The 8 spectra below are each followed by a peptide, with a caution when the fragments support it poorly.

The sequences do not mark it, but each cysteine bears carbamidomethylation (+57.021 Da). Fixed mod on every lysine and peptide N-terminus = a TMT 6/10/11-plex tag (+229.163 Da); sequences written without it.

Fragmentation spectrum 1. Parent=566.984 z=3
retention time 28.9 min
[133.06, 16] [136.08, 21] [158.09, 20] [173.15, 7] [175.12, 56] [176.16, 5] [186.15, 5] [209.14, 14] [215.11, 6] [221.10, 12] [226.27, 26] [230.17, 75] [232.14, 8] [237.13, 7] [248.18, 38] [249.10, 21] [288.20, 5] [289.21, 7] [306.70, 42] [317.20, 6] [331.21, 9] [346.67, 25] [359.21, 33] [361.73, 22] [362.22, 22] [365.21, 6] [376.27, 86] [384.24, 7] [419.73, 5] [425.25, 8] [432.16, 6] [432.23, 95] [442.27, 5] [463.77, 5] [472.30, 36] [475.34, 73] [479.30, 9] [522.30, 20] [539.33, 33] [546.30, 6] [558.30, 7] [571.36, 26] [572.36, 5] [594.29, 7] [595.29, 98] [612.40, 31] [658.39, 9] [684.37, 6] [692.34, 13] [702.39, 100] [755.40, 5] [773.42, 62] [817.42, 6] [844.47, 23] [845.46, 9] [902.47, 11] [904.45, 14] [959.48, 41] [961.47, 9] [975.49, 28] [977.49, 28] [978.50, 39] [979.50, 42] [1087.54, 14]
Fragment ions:
y1: 376.27
y2: 475.34
y3: 612.40
y3^2: 306.70
y6^2: 463.77
b1: 359.21
b2: 472.30
b3: 571.36
b4: 658.39
b5: 773.42
b6: 844.47
b7: 959.48
b8: 1087.54
y4-17^2: 362.22
y5-17^2: 419.73
b5-18: 755.40
a1: 331.21
cleaved tag: 230.17
Suggested sequence: ELVSDAN(+0.98)QHVK
Chance of being right: 95%
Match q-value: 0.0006
Taxon: Homo sapiens

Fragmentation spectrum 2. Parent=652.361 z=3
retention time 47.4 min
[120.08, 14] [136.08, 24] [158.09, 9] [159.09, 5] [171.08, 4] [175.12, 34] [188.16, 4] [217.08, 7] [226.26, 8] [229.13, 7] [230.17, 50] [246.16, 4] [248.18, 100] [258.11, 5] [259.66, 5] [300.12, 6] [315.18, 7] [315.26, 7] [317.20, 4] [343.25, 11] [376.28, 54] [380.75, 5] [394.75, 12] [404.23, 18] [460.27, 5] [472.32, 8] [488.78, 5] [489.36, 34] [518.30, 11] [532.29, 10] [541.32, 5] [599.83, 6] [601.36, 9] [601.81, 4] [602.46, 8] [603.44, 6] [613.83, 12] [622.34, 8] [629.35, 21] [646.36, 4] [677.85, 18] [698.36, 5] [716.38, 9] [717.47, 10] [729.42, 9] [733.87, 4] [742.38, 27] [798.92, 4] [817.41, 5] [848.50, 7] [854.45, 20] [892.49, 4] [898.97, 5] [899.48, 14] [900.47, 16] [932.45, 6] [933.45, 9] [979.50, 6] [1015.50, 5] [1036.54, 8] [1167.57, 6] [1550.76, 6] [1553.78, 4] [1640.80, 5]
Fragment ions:
y1: 376.28
y2: 489.36
y4: 717.47
y5: 848.50
b1: 317.20
b2: 404.23
b4: 629.35
b5: 716.38
b7: 932.45
b5-18: 698.36
cleaved tag: 230.17
b7+i: 933.45
Suggested sequence: SSPQSTDTAMDLLK with an M+3 precursor
Chance of being right: 90%
Taxon: Homo sapiens

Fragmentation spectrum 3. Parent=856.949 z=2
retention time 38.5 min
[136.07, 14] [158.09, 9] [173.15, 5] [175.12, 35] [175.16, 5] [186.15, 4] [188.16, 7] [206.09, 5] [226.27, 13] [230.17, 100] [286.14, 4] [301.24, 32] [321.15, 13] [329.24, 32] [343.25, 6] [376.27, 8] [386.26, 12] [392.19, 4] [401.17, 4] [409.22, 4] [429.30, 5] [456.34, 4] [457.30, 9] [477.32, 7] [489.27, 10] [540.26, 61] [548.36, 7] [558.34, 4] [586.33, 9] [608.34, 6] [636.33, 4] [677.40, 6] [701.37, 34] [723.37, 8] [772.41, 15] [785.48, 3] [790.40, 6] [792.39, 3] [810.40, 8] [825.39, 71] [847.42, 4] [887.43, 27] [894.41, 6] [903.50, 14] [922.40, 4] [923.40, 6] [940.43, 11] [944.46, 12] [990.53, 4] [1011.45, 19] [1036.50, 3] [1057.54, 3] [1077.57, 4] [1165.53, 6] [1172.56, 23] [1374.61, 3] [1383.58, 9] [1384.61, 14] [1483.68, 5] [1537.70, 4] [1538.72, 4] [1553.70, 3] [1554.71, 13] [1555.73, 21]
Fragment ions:
y1: 376.27
y2: 477.32
y3: 548.36
y4: 677.40
y6: 903.50
y7: 990.53
b1: 329.24
b2: 489.27
b3: 636.33
b4: 723.37
b5: 810.40
b7: 1036.50
b8: 1165.53
b5-18: 792.39
a1: 301.24
a3: 608.34
cleaved tag: 230.17
Suggested sequence: VCFSSPEEATK
Chance of being right: 99%
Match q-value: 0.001
Peptide ends: one end was not made by the enzyme

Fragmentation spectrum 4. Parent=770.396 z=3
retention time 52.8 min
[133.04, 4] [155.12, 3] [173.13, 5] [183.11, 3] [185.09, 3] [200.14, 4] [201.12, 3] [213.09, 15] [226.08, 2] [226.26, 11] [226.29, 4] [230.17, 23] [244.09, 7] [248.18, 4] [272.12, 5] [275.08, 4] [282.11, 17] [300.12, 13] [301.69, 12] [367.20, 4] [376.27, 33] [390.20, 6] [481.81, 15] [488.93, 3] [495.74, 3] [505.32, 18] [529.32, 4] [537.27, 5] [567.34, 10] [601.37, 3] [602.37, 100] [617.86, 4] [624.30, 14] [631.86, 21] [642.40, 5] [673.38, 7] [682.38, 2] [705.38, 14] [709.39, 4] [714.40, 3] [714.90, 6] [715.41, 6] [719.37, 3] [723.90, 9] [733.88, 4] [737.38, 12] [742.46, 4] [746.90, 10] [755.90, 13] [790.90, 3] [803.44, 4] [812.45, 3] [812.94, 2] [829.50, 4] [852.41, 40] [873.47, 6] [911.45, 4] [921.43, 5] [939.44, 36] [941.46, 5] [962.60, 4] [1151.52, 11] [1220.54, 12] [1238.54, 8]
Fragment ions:
y1: 376.27
y2: 505.32
y3: 602.37
y3^2: 301.69
y5: 829.50
b1: 390.20
b2: 537.27
b3: 624.30
b4: 737.38
b5: 852.41
b6: 939.44
b8: 1151.52
b9: 1238.54
b4-18: 719.37
b6-18: 921.43
b9-18: 1220.54
a4: 709.39
a6: 911.45
int(SI-28): 173.13
int(SI-18): 183.11
int(SP): 185.09
int(SI): 201.12
int(PD): 213.09
int(EN-18): 226.08
int(EN): 244.09
int(DSP-18): 282.11
int(DSP): 300.12
immonium C(cam): 133.04
cleaved tag: 230.17
Suggested sequence: CFSIDSPDSLENIPEK
Chance of being right: 99%
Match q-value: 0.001
Peptide ends: one end was not made by the enzyme

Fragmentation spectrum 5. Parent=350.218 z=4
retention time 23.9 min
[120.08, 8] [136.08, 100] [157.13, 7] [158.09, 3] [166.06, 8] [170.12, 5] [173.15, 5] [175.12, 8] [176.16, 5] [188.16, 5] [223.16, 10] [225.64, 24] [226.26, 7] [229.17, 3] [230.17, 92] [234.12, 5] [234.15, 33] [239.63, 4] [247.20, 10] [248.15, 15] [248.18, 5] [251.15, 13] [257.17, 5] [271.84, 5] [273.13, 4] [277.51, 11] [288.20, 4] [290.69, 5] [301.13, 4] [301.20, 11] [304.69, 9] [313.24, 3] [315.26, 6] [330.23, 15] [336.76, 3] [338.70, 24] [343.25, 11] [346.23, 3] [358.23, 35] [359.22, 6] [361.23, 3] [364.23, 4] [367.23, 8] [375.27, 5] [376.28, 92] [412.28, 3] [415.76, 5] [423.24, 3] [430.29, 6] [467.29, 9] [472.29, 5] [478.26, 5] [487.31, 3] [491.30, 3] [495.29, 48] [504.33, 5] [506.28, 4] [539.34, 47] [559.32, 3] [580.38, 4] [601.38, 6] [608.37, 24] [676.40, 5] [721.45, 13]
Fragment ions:
y1: 376.28
y2: 539.34
y3: 676.40
y3^2: 338.70
b1: 358.23
b2: 495.29
b2^2: 248.15
b3: 608.37
b3^2: 304.69
b4: 721.45
b4^2: 361.23
b2-17: 478.26
b2-17^2: 239.63
a1: 330.23
a2: 467.29
a3: 580.38
int(HL-28): 223.16
int(HL): 251.15
int(HY-28): 273.13
int(HY): 301.13
int(HLL): 364.23
immonium Y: 136.08
cleaved tag: 230.17
Suggested sequence: QHLLHYK with an M+1 precursor
Chance of being right: 99%
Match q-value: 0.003
Taxon: Homo sapiens

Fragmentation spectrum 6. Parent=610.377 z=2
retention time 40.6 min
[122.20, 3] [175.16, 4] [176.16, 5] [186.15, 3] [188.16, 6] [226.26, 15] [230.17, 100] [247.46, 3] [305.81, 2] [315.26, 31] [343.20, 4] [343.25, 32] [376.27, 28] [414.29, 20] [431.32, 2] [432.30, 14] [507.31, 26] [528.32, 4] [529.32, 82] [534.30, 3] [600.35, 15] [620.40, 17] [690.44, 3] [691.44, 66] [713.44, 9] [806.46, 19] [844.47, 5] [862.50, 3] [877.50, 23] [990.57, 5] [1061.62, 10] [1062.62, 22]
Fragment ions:
y1: 376.27
y2: 507.31
y3: 620.40
y4: 691.44
y5: 806.46
y6: 877.50
b1: 343.25
b2: 414.29
b3: 529.32
b4: 600.35
b5: 713.44
b6: 844.47
a1: 315.26
cleaved tag: 230.17
Suggested sequence: IAN(+0.98)AIMK
Chance of being right: 99%
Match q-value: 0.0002
Taxon: Homo sapiens

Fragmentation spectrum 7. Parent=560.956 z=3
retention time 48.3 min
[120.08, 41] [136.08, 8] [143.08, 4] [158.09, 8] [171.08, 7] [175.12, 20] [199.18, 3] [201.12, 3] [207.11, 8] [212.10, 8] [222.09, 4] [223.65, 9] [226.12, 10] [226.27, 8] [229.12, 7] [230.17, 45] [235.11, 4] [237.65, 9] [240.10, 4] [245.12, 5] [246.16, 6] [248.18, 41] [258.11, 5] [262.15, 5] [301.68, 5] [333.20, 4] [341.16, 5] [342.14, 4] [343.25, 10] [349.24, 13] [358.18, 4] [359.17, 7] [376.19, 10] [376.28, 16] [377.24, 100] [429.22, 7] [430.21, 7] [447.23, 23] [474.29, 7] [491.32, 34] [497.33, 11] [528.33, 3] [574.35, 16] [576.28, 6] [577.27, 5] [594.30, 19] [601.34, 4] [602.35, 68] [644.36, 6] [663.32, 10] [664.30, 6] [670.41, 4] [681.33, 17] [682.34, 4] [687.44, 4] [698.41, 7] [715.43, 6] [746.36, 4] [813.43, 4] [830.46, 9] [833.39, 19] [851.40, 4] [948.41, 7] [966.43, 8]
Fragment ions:
y1: 175.12
y2: 262.15
y3: 376.19
y4: 447.23
y5: 594.30
y6: 681.33
y8: 851.40
y9: 966.43
b1: 377.24
b2: 474.29
b3: 602.35
b4: 715.43
b5: 830.46
y1-17: 158.09
y2-17: 245.12
y3-18: 358.18
y3-17: 359.17
y4-18: 429.22
y4-17: 430.21
y5-18: 576.28
y5-17: 577.27
y6-18: 663.32
y6-17: 664.30
y7-18: 746.36
y8-18: 833.39
y9-18: 948.41
b4-17: 698.41
b5-17: 813.43
a1: 349.24
a3: 574.35
a4: 687.44
int(ST(-18.01)-28): 143.08
int(ST(-18.01)): 171.08
int(LD-28): 201.12
int(SF-28): 207.11
int(PQ): 226.12
int(LD): 229.12
int(SF): 235.11
int(ST(-18.01)S-18): 240.10
int(ST(-18.01)S): 258.11
immonium F: 120.08
cleaved tag: 230.17
Suggested sequence: FPQLDST(-18.01)SFANSR
Chance of being right: 75%
Other contenders: FPQLDS(-18.01)TSFANSR (confidence 10%)
Positional isomers that this scan does not fully resolve.
Taxon: Homo sapiens

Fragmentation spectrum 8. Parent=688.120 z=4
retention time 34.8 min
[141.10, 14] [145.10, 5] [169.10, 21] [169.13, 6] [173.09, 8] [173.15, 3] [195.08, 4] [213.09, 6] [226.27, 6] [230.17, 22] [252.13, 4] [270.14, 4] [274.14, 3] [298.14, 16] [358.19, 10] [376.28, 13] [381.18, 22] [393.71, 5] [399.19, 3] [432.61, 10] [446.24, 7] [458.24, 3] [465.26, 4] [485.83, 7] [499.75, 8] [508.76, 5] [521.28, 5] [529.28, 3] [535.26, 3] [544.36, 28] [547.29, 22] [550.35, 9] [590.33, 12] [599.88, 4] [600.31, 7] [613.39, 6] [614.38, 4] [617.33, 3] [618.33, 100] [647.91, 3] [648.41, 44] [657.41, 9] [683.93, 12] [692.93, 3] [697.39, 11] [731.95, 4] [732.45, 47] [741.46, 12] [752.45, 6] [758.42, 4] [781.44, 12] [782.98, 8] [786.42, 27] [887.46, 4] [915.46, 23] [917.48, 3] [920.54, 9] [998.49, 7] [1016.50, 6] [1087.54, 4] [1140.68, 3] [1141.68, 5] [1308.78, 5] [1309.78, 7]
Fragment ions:
y1: 376.28
y3: 544.36
y8^2: 697.39
y8^3: 465.26
y10^2: 781.44
b2: 446.24
b3: 547.29
b4: 618.33
b6: 786.42
b7: 915.46
b8: 1016.50
b9: 1087.54
y4-98: 613.39
y5-98^2: 485.83
y6-98^2: 550.35
y6-18^2: 590.33
y7-98^2: 599.88
y8-98^2: 648.41
y9-98^2: 683.93
y10-98^2: 732.45
y11-98^2: 782.98
b3-18: 529.28
b8-18: 998.49
a6: 758.42
a7: 887.46
int(AP-28): 141.10
int(TA-28): 145.10
int(AP): 169.10
int(TA): 173.09
int(TAP-18): 252.13
int(TAP): 270.14
int(TAT): 274.14
int(PAE): 298.14
int(ETAP): 399.19
cleaved tag: 230.17
Suggested sequence: SETAPAETATPAPVEKS(+79.97)PAK
Chance of being right: 99%
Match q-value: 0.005
Taxon: Homo sapiens

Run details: The biological source of the sample is Homo sapiens. The sample: strain: SaOS-2; material: osteosarcoma cells; tmt mix: MST4 overexpression and empty vector control, three replicates each. Enzymatic digestion was performed using trypsin. How were the spectra acquired? On Orbitrap Fusion, using HCD.